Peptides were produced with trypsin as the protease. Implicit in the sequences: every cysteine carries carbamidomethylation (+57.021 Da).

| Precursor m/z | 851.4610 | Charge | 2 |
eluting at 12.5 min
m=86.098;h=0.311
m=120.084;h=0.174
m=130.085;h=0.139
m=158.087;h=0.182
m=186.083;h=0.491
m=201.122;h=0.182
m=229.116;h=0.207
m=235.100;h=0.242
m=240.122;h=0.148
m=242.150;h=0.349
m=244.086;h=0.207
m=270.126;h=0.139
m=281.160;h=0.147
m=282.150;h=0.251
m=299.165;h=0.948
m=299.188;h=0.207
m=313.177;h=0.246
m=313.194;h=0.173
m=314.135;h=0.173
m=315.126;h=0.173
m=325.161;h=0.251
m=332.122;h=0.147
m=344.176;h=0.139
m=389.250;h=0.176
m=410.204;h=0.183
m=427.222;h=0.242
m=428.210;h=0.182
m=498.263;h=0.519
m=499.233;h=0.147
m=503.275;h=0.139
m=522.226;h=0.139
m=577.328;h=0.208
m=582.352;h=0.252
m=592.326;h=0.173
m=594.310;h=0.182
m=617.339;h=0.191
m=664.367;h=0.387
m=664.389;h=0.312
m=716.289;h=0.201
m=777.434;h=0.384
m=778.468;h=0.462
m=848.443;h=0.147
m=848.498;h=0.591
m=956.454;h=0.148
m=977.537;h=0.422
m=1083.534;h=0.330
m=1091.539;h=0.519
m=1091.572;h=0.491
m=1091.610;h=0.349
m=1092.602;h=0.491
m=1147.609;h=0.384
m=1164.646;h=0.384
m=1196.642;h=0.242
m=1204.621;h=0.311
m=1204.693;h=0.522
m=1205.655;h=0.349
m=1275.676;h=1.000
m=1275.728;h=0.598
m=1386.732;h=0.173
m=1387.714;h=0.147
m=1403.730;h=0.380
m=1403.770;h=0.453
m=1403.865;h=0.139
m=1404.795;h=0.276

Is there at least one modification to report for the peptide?
No, nothing to report.

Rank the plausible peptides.
NAIQAINEAISSTLTR (confidence 99%)

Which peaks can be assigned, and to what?
1275.676 [y12+] | 848.498 [y8+] | 498.263 [b5+] | 1091.572 [y10+] | 977.537 [y9+] | 664.367 [y6+] | 777.434 [y7+] | 1403.730 [y13+] | 86.098 [imm L/I] | 282.150 [b3-NH3+] | 427.222 [b4+] | 577.328 [y5+] | 410.204 [b4-NH3+] | 428.210 [int(AINE)] | 594.310 [y11-NH3++] | 389.250 [y3+] | 1386.732 [y13-NH3+] | 315.126 [int(NEA)] | 281.160 [b3-H2O+]